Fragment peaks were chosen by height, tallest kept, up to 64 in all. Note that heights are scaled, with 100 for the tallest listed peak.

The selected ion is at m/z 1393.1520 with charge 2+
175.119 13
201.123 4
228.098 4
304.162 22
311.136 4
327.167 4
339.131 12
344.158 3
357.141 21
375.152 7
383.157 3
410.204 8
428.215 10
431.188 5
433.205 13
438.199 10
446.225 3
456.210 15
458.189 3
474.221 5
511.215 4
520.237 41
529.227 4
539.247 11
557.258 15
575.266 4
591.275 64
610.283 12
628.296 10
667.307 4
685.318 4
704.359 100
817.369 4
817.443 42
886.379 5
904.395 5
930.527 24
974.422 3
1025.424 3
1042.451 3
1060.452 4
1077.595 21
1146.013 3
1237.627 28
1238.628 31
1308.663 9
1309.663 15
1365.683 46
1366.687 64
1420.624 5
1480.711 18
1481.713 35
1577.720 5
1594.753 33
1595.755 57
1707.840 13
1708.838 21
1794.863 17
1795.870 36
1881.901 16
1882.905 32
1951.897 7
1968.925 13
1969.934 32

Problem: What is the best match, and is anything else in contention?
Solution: {"ESGTVTAGNSSSLNDGAC(cam)FLILASEER": "confident"}

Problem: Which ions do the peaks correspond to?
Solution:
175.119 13 y1
201.123 4 internal-TV
228.098 4 unknown
304.162 22 y2
311.136 4 unknown
327.167 4 unknown
339.131 12 unknown
344.158 3 internal-TAGN
357.141 21 b4-H2O
375.152 7 b4
383.157 3 unknown
410.204 8 unknown
428.215 10 unknown
431.188 5 unknown
433.205 13 y3
438.199 10 unknown
446.225 3 a5
456.210 15 b5-H2O
458.189 3 unknown
474.221 5 b5
511.215 4 unknown
520.237 41 y4
529.227 4 unknown
539.247 11 unknown
557.258 15 b6-H2O
575.266 4 b6
591.275 64 y5
610.283 12 unknown
628.296 10 b7-H2O
667.307 4 unknown
685.318 4 b8-H2O
704.359 100 y6
817.369 4 b9
817.443 42 y7
886.379 5 unknown
904.395 5 b10
930.527 24 y8
974.422 3 unknown
1025.424 3 unknown
1042.451 3 unknown
1060.452 4 b12-H2O
1077.595 21 y9
1146.013 3 unknown
1237.627 28 y10
1238.628 31 y10 13C
1308.663 9 y11
1309.663 15 y11 13C
1365.683 46 y12
1366.687 64 y12 13C
1420.624 5 b15
1480.711 18 y13
1481.713 35 unknown
1577.720 5 y14-NH3
1594.753 33 y14
1595.755 57 y14 13C
1707.840 13 y15
1708.838 21 y15 13C
1794.863 17 y16
1795.870 36 unknown
1881.901 16 y17
1882.905 32 y17 13C
1951.897 7 unknown
1968.925 13 unknown
1969.934 32 unknown

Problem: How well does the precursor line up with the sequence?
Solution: The m/z calculates to 1393.1509, so the error is +0.8 ppm.

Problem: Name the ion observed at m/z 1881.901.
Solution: For m/z 1881.901, the assignment is y17: the last 17 residues (SSLNDGACFLILASEER), charge 1+.

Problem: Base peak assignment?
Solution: m/z 704.359 is assigned as y6, that is, the last 6 residues (LASEER), charge 1+.